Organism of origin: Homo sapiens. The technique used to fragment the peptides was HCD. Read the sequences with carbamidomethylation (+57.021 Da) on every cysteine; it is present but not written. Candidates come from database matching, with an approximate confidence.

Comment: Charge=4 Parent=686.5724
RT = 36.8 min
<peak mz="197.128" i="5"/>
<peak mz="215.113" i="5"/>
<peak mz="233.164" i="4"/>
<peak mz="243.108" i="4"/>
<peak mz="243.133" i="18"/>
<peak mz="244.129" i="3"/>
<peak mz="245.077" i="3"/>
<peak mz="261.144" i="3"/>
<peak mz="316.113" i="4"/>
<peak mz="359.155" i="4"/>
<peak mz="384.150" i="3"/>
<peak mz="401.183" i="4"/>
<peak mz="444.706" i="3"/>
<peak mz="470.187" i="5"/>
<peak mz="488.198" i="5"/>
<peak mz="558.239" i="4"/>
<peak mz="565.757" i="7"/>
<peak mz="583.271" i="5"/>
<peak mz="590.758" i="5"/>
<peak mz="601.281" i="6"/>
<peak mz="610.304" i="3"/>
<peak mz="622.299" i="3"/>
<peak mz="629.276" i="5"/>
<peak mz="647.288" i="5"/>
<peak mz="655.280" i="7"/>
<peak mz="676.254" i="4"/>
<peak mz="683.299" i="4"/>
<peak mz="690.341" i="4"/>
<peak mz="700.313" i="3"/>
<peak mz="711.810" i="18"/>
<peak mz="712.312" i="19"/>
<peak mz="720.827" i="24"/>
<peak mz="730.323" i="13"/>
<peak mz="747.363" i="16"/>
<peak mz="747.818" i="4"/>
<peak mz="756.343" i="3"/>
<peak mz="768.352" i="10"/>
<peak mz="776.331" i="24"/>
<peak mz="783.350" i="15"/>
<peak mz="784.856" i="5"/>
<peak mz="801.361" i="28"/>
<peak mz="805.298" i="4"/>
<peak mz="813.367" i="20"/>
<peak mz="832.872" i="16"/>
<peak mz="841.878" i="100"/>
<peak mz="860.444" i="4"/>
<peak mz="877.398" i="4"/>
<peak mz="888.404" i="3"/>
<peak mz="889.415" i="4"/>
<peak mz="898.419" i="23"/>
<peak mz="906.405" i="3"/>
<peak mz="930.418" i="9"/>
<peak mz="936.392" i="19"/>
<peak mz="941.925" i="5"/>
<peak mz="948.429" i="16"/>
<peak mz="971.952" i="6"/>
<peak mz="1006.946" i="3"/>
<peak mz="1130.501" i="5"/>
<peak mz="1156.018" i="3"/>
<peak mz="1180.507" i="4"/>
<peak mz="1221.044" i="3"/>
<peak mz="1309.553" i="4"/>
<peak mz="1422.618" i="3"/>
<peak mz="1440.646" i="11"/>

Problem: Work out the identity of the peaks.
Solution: [(261.144, "y(2)"), (936.392, "y(9)"), (1440.646, "y(14)"), (720.827, "y(14)(2+)"), (756.343, "y(15)(2+)"), (784.856, "y(16)(2+)"), (813.367, "y(17)(2+)"), (841.878, "y(18)(2+)"), (898.419, "y(19)(2+)"), (971.952, "y(20)(2+)"), (244.129, "b(3)"), (359.155, "b(4)"), (488.198, "b(5)"), (601.281, "b(6)"), (730.323, "b(7)"), (801.361, "b(8)"), (948.429, "b(9)"), (243.133, "y(2)-18"), (832.872, "y(18)-18(2+)"), (889.415, "y(19)-18(2+)"), (470.187, "b(5)-18"), (583.271, "b(6)-18"), (712.312, "b(7)-18"), (783.350, "b(8)-18"), (930.418, "b(9)-18"), (243.108, "internal GGGA"), (245.077, "internal DE"), (316.113, "internal ADE"), (384.150, "internal PGGGD")]

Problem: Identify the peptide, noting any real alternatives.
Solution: {"TAADELEAFLGGGAPGGRHPGGGDYEEL": "high, 99%"}

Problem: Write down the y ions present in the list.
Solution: y2, y9, y14, y15, y16, y17, y18, y19 and y20.

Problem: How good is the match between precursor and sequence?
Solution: The mass error is +3.0 ppm, as the calculated m/z is 686.5703.

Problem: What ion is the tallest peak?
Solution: mz=841.878; ion=y(18)(2+); description=the last 18 residues (GGGAPGGRHPGGGDYEEL), charge 2+

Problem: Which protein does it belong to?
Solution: Rab-like protein 6 (RABL6, Q3YEC7), residues 702 to 729.